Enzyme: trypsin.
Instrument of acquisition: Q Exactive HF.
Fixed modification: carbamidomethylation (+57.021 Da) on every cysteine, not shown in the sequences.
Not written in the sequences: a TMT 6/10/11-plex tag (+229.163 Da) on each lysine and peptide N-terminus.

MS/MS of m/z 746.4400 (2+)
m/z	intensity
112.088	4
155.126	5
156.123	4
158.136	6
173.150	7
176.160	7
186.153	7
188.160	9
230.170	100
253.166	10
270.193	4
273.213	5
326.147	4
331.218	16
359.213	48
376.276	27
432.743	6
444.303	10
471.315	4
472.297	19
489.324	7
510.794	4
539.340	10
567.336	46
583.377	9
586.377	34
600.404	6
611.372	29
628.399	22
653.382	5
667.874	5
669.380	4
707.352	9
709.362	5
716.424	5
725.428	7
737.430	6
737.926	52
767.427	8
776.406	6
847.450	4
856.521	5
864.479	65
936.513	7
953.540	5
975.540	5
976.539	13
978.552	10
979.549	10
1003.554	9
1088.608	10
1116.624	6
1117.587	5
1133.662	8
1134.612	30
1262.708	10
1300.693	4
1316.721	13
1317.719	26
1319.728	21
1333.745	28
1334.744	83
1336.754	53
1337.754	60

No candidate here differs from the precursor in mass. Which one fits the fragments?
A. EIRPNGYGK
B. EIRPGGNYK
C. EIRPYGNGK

Which one? B, EIRPGGNYK. Matched b and y ions per candidate: 11 for A, 13 for B and 10 for C.

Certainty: 99%
Interpreted peaks:
230.170 whole tag
864.479 y6
737.926 parent-NH3++
359.213 b1
567.336 y8++
611.372 b3-NH3
376.276 y1
628.399 b3
472.297 b2
331.218 a1
444.303 a2
539.340 y2
1003.554 y7-NH3
767.427 y5
1133.662 y8
936.513 b7-NH3
432.743 y6++
600.404 a3
737.430 parent-H2O++
653.382 y3
953.540 b7
847.450 y6-NH3
112.088 R-NH3 immonium
510.794 y7++
326.147 internal PGGN